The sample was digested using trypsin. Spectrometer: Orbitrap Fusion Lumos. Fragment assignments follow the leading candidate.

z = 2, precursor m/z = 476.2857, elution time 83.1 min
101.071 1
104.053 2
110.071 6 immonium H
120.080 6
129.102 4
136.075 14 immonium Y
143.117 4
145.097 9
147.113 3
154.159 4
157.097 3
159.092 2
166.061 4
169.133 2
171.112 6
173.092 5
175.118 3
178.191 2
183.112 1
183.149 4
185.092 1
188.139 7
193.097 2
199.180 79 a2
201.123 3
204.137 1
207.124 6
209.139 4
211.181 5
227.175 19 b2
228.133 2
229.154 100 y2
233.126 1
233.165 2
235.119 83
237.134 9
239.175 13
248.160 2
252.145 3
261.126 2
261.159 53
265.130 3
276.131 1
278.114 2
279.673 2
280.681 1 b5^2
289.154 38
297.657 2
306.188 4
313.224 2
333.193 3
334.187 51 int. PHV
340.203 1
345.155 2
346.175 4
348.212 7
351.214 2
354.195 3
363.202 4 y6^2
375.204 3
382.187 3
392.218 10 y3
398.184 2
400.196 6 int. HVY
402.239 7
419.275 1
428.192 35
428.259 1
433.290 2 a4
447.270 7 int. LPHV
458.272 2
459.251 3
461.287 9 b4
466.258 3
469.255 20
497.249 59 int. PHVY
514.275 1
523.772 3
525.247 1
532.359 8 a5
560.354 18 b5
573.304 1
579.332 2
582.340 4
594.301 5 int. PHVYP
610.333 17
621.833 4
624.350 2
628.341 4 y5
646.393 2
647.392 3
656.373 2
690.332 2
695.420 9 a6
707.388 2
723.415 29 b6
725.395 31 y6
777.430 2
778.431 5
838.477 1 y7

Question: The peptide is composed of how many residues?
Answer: Residue count: 8.

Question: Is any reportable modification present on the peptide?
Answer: None to report.

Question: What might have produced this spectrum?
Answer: {"ILPHVYPI": "confident"}

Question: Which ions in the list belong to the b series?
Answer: b2, b4, b5 and b6.

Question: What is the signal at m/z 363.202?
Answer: The ion y6^2 accounts for m/z 363.202: the last 6 residues (PHVYPI), charge 2+.

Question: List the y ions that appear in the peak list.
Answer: y2, y3, y5, y6 and y7.